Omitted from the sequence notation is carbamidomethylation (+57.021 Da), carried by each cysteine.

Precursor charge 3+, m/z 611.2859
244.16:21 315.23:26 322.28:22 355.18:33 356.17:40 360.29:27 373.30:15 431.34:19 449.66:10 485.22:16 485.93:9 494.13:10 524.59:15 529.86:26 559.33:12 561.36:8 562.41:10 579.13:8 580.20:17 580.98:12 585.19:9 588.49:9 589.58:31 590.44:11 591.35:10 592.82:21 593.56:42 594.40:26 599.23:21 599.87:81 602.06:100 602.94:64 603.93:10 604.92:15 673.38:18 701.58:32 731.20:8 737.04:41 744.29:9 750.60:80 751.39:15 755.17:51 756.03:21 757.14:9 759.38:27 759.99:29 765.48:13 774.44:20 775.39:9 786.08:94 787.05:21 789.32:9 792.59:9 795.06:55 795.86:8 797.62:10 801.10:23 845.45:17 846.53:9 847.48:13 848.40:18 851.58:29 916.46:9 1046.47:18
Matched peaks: 795.06 [y17++] | 737.04 [b15++] | 701.58 [b14++] | 360.29 [y4] | 759.38 [y16++] | 529.86 [b11++] | 315.23 [b3] | 801.10 [b17++] | 244.16 [b2] | 774.44 [y8] | 431.34 [y5] | 673.38 [y7] | 580.20 [b12++] | 845.45 [y9] | 765.48 [b16++] | 559.33 [y6] | 494.13 [b10++] | 846.53 [y9 13C] | 916.46 [y10 or b9] | 775.39 [y8 13C]
Candidates:
1. NEAPSQSTTAATNQAGAGR - 0.99
Calculated mass: 1830.8456 Da | Bonds covered: 10 of 18 | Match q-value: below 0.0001 | Protein: Nicotinamide riboside kinase 1 (CGI_10020847, K1QMW5) | Position in protein: 714-732 | Precursor neutral mass: 1830.836 Da | Order not fixed by the main ion series: N1-E2, P4-A10, G18-R19

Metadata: The sample was taken from Magallana gigas. Experimental condition: material: gill mitochondria; extract: phosphoprotein-enriched mitochondrial proteins. Proteins were cut into peptides with trypsin. Low-resolution MS/MS; allow 0.5 m/z on fragment masses.